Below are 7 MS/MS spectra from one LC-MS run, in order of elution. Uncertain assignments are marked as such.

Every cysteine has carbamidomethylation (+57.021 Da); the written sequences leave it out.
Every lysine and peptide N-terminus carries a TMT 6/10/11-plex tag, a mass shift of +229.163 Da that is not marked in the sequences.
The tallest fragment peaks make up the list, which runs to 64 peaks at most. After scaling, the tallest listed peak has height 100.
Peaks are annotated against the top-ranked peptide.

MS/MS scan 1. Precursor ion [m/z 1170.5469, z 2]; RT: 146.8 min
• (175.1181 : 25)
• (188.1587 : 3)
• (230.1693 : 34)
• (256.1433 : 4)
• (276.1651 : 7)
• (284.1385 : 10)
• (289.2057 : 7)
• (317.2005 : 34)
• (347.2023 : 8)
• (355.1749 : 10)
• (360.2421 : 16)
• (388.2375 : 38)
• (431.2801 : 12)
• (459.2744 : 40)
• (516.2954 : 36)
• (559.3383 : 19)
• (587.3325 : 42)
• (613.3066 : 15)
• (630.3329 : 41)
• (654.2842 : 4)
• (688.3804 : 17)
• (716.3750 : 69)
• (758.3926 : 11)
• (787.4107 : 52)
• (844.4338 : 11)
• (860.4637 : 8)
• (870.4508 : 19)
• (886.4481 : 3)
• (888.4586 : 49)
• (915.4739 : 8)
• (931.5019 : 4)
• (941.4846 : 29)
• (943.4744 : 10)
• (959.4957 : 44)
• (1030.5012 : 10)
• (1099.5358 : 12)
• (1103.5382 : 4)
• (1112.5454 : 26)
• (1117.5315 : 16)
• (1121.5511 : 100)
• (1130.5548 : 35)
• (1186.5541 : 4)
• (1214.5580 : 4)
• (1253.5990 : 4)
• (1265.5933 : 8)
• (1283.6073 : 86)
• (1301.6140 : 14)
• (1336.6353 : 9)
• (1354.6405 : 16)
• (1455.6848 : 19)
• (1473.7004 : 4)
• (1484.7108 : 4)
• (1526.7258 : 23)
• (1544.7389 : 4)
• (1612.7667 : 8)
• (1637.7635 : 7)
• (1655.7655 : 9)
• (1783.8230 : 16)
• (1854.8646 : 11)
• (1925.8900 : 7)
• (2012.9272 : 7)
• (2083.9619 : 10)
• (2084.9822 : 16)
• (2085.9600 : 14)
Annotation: 1121.5511 (precursor-H3PO4^2) | 1283.6073 (y12-H3PO4) | 716.3750 (b6) | 787.4107 (b7) | 888.4586 (b8) | 959.4957 (b9) | 587.3325 (b5) | 630.3329 (y5) | 459.2744 (b3) | 388.2375 (b2) | 516.2954 (b4) | 317.2005 (b1) | 230.1693 (intact tag) | 941.4846 (b9-H2O) | 175.1181 (y1) | 1526.7258 (y15-H3PO4) | 559.3383 (a5) | 1455.6848 (y14-H3PO4) | 870.4508 (b8-H2O) | 688.3804 (a6) | 1783.8230 (y18-H3PO4) | 1354.6405 (y13-H3PO4) | 1117.5315 (y10) | 360.2421 (a2) | 613.3066 (y5-NH3) | 431.2801 (a3) | 758.3926 (y6) | 1854.8646 (y19-H3PO4) | 355.1749 (int PWA) | 1030.5012 (y9) | 943.4744 (y8) | 284.1385 (int PW) | 1655.7655 (y16-H3PO4) | 1612.7667 (b16-H3PO4) | 347.2023 (y3) | 860.4637 (a8) | 289.2057 (a1) | 1925.8900 (y20-H3PO4) | 276.1651 (y2) | 1484.7108 (b15-H3PO4) | 256.1433 (int PW-CO) | 931.5019 (a9) | 1186.5541 (y11-H3PO4) | 886.4481 (y7)
Shortlist:
  SAAGAEATAPS(ph)SSGQQPWATR | very likely
  SAAGAEATAPSS(ph)SGQQPWATR | long shot
Same sequence; the site is what is uncertain.

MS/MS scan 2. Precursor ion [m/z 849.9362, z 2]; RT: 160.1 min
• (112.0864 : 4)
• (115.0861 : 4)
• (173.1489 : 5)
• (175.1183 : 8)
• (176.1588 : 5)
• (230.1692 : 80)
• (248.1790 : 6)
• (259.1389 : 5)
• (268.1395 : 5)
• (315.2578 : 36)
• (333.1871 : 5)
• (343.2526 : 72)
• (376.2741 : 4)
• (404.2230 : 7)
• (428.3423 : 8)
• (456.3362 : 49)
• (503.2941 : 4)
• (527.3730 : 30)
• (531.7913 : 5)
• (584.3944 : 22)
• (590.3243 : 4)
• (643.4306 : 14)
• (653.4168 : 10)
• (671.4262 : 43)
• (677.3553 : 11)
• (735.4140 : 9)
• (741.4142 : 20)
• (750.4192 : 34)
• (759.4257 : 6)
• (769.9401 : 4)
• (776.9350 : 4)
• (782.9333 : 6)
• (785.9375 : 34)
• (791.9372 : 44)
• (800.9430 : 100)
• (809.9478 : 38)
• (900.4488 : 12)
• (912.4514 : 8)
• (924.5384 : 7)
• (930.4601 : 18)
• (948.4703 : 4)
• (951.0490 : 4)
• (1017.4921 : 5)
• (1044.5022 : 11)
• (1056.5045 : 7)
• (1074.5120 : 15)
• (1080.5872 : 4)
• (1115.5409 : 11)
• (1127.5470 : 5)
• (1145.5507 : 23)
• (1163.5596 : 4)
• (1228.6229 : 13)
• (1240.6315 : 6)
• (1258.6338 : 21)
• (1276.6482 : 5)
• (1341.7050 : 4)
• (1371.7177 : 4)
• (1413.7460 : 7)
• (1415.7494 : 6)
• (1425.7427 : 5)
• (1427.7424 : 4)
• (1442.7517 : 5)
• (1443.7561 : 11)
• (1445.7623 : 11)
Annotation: 800.9430 (precursor-H3PO4^2) | 230.1692 (intact tag) | 343.2526 (b1) | 456.3362 (b2) | 671.4262 (b5) | 315.2578 (a1) | 527.3730 (b3) | 1145.5507 (y13-H3PO4) | 584.3944 (b4) | 1258.6338 (y14-H3PO4) | 741.4142 (b14-H3PO4^2) | 930.4601 (y10-H3PO4) | 1074.5120 (y12-H3PO4) | 643.4306 (a5) | 677.3553 (y7) | 653.4168 (b5-H2O) | 428.3423 (a2) | 404.2230 (y4) | 924.5384 (b8-H3PO4) | 333.1871 (y3) | 1017.4921 (y11-H3PO4) | 259.1389 (y2-NH3) | 112.0864 (imm R-NH3) | 503.2941 (y5) | 590.3243 (y6)
Shortlist:
  LLAGSPSS(ph)SSVAGRT | toss-up
  LLAGSPS(ph)SSSVAGRT | long shot
  LLAGS(ph)PSSSSVAGRT | long shot
Same sequence; the site is what is uncertain.

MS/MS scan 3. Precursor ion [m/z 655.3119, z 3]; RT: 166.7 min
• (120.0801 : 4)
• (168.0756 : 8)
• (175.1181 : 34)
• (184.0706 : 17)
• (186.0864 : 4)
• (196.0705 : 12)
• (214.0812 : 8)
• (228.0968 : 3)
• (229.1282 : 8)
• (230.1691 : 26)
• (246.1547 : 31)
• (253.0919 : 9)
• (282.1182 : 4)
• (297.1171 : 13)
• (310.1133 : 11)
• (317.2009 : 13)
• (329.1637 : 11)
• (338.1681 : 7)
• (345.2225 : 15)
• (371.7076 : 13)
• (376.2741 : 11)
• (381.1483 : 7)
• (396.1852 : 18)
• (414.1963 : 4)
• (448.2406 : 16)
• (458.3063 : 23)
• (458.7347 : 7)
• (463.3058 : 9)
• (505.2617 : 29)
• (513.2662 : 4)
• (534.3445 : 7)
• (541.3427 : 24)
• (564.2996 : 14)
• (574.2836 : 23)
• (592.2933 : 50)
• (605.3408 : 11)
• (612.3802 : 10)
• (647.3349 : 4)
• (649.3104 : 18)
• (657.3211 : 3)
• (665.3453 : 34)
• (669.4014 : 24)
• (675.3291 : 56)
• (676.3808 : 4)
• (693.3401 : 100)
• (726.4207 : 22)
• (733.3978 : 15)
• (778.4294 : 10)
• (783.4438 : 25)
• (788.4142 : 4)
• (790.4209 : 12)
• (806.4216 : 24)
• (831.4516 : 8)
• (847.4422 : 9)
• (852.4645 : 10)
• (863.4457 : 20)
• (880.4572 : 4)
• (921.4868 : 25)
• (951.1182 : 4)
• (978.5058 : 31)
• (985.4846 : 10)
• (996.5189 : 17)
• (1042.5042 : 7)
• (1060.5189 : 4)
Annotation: 693.3401 (b5) | 675.3291 (b5-H2O) | 592.2933 (b4) | 665.3453 (a5) | 175.1181 (y1) | 246.1547 (y2) | 505.2617 (b3) | 230.1691 (intact tag) | 783.4438 (y9-CH4SO) | 669.4014 (y7-CH4SO) | 541.3427 (y5-CH4SO) | 806.4216 (b6) | 458.3063 (y4) | 574.2836 (b4-H2O) | 726.4207 (y8-CH4SO) | 863.4457 (b7) | 649.3104 (precursor-H2O^3) | 448.2406 (b2) | 345.2225 (y3) | 733.3978 (y7) | 564.2996 (a4) | 317.2009 (b1) | 790.4209 (y8) | 605.3408 (y5) | 778.4294 (a6) | 612.3802 (y6-CH4SO) | 847.4422 (y9) | 229.1282 (y2-NH3) | 458.7347 (y10-H3PO4^2) | 186.0864 (int GGA) | 676.3808 (y6) | 788.4142 (b6-H2O) | 1060.5189 (y12-H3PO4)
Shortlist:
  SMGSTLGSS(ph)GGGAM(ox)LVAR | very likely
  SMGSTLGS(ph)SGGGAM(ox)LVAR | long shot
Same sequence; the site is what is uncertain.

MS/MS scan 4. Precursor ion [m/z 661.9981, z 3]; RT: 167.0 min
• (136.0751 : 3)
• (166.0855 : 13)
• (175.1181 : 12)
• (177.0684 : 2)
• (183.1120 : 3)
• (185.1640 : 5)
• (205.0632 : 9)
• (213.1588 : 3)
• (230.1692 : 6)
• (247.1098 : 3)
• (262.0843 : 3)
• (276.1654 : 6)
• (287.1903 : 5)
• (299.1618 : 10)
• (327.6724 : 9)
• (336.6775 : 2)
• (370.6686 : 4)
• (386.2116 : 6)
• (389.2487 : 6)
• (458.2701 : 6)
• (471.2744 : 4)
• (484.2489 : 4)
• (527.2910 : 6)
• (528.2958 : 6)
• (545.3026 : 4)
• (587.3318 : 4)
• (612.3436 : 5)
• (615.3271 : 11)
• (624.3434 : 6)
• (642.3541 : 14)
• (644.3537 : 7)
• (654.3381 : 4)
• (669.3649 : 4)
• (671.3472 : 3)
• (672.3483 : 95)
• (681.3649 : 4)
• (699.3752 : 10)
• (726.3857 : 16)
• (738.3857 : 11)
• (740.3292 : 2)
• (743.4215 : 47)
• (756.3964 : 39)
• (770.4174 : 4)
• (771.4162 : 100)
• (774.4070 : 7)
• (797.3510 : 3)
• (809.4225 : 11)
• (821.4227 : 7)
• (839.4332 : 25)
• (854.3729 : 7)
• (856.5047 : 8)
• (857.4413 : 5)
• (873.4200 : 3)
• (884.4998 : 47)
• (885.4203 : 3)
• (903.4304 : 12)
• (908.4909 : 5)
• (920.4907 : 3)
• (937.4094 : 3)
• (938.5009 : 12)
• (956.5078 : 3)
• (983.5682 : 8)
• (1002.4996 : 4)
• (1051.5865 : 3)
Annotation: 771.4162 (b7) | 672.3483 (b6) | 884.4998 (b8) | 743.4215 (a7) | 756.3964 (y8-H3PO4) | 642.3541 (y6-H3PO4) | 903.4304 (y9-H3PO4) | 175.1181 (y1) | 615.3271 (b5) | 699.3752 (y7-H3PO4) | 205.0632 (int M(ox)G) | 856.5047 (a8) | 983.5682 (b9) | 644.3537 (a6) | 854.3729 (y8) | 276.1654 (y2) | 389.2487 (y3) | 458.2701 (y4-H3PO4) | 528.2958 (b4) | 230.1692 (intact tag) | 185.1640 (int VL-CO) | 287.1903 (b1) | 654.3381 (b6-H2O) | 545.3026 (y5-H3PO4) | 471.2744 (b3) | 370.6686 (y6^2) | 587.3318 (a5) | 1002.4996 (y10-H3PO4) | 213.1588 (int VL) | 247.1098 (int VM(ox)) | 937.4094 (y9-CH4SO) | 262.0843 (int M(ox)GG) | 797.3510 (y7) | 740.3292 (y6) | 177.0684 (int M(ox)G-CO)
Shortlist:
  GPSGSGVLVM(ox)GGPSS(ph)LTR | very likely
  GPSGSGVLVM(ox)GGPS(ph)SLTR | long shot
Same sequence; the site is what is uncertain.

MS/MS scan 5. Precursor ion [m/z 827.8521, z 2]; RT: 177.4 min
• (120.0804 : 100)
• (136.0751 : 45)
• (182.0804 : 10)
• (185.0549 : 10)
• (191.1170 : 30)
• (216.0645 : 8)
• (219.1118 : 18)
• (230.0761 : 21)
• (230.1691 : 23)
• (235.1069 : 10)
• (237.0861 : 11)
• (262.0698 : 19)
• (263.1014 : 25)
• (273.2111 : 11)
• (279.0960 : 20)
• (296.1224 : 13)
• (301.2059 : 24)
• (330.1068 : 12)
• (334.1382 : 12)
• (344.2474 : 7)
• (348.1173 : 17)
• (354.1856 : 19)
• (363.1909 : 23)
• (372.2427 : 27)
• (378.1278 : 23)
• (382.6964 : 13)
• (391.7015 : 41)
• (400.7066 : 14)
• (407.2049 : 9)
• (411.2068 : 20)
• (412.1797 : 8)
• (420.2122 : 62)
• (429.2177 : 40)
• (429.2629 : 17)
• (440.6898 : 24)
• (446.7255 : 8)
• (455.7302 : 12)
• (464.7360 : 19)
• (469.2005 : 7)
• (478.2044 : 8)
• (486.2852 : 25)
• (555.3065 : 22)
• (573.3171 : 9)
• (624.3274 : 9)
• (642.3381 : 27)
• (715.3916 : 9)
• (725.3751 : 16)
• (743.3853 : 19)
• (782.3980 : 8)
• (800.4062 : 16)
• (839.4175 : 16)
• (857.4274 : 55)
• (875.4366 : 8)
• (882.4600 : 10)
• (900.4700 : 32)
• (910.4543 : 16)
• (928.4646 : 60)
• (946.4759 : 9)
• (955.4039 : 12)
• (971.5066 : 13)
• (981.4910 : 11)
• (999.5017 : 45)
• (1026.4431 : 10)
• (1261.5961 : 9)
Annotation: 120.0804 (imm F) | 928.4646 (b10-H3PO4) | 857.4274 (b9-H3PO4) | 999.5017 (b11-H3PO4) | 136.0751 (imm Y) | 191.1170 (int AF-CO) | 642.3381 (b6-H3PO4) | 372.2427 (b2) | 263.1014 (int FD) | 486.2852 (b4) | 301.2059 (b1) | 230.1691 (intact tag) | 555.3065 (b5-H2O) | 230.0761 (int DN) | 279.0960 (y2-NH3) | 743.3853 (b7-H3PO4) | 219.1118 (int AF) | 429.2629 (b3) | 800.4062 (b8-H3PO4) | 296.1224 (y2) | 955.4039 (b9) | 334.1382 (int AFD) | 273.2111 (a1) | 1026.4431 (b10) | 182.0804 (y1) | 235.1069 (int FD-CO) | 573.3171 (b5) | 1261.5961 (b13-H3PO4) | 344.2474 (a2)
Shortlist:
  AAGGSS(ph)TGGAAFDNY | likely
  AAGGSST(ph)GGAAFDNY | long shot
Same sequence; the site is what is uncertain.

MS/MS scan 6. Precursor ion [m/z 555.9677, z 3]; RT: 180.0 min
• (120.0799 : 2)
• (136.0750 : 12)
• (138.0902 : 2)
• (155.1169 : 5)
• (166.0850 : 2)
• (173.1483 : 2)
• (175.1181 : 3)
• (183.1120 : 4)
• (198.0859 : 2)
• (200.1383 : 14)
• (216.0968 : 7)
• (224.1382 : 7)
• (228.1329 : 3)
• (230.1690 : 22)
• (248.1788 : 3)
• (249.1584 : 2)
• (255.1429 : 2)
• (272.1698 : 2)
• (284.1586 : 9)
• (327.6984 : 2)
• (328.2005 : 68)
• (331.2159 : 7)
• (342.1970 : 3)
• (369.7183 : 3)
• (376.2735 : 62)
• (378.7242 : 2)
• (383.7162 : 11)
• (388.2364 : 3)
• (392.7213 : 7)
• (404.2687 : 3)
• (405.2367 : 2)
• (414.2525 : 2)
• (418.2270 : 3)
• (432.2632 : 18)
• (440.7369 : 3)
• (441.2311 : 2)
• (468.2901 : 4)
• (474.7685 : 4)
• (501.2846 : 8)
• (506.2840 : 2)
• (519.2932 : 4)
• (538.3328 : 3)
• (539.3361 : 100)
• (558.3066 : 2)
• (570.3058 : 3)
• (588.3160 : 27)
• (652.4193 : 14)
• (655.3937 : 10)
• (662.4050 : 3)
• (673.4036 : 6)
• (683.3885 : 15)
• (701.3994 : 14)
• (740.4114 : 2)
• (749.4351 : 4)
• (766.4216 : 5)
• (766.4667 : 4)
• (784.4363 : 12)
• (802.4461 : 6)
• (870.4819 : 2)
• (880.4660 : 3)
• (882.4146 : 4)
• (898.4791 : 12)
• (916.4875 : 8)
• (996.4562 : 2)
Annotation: 539.3361 (y2) | 376.2735 (y1) | 588.3160 (b4-H3PO4) | 230.1690 (intact tag) | 432.2632 (b2) | 200.1383 (int NI-CO) | 701.3994 (b5-H3PO4) | 652.4193 (y3) | 136.0750 (imm Y) | 501.2846 (b3-H2O) | 916.4875 (b7-H3PO4) | 216.0968 (int TN) | 331.2159 (b1) | 802.4461 (b6-H3PO4) | 519.2932 (b3) | 882.4146 (b6-H2O) | 749.4351 (y4-NH3) | 766.4667 (y4) | 228.1329 (int NI) | 404.2687 (a2) | 414.2525 (b2-H2O) | 198.0859 (int TN-H2O) | 996.4562 (b7-H2O)
Shortlist:
  TTSS(ph)LTNIYK | very likely

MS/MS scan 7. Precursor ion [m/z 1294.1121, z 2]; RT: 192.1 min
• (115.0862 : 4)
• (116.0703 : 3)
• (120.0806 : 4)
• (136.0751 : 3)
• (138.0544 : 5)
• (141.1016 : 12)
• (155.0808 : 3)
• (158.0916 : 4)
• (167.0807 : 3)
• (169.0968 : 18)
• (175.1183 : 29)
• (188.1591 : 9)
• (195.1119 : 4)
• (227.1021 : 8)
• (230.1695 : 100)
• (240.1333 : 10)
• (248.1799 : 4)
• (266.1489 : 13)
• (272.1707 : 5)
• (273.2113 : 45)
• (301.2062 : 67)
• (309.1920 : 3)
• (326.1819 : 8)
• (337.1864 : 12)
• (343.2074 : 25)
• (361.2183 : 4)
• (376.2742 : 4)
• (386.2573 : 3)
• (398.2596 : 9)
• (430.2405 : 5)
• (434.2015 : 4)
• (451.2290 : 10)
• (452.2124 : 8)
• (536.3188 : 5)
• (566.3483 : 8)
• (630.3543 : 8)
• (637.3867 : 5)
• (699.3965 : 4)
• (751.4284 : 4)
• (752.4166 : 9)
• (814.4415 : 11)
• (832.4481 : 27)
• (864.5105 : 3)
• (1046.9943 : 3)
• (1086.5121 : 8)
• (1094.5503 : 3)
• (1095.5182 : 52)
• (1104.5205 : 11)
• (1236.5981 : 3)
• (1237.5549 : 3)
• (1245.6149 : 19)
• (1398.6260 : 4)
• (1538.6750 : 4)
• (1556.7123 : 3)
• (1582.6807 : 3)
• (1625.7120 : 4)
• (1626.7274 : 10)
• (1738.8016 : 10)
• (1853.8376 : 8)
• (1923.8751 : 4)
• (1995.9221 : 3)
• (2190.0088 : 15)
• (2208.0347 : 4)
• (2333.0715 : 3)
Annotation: 230.1695 (intact tag) | 301.2062 (b1) | 273.2113 (a1) | 175.1183 (y1) | 832.4481 (y8) | 343.2074 (y3) | 169.0968 (int PA) | 266.1489 (int PPA) | 337.1864 (int PPAA) | 141.1016 (int PA-CO) | 814.4415 (y8-H2O) | 1738.8016 (y17-H3PO4) | 240.1333 (int PAA) | 451.2290 (int PPAAN) | 398.2596 (b2) | 566.3483 (b4) | 630.3543 (y6) | 326.1819 (y3-NH3) | 637.3867 (b5) | 430.2405 (y4) | 158.0916 (y1-NH3) | 195.1119 (int PP) | 1398.6260 (y13) | 1625.7120 (y16-H3PO4) | 1923.8751 (y19-H3PO4) | 751.4284 (b6) | 120.0806 (imm F) | 1538.6750 (y15-H2O) | 1094.5503 (y10) | 864.5105 (b7) | 1237.5549 (y11-NH3)
Shortlist:
  APPAANLS(ph)GTGSCFDTTSLSPAR | likely
  APPAANLSGT(ph)GSCFDTTSLSPAR | long shot
Same sequence; the site is what is uncertain.

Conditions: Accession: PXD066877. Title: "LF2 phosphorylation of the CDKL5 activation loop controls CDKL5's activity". This one is from Chlamydomonas reinhardtii. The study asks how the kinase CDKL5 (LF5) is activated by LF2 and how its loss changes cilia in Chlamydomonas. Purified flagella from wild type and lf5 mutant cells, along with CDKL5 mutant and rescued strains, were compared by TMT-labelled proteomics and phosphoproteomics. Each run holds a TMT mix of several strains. Sample conditions: method: TMT 6-plex, Q Exactive Plus. Proteolysis: trypsin. For these spectra the fragmentation method was HCD.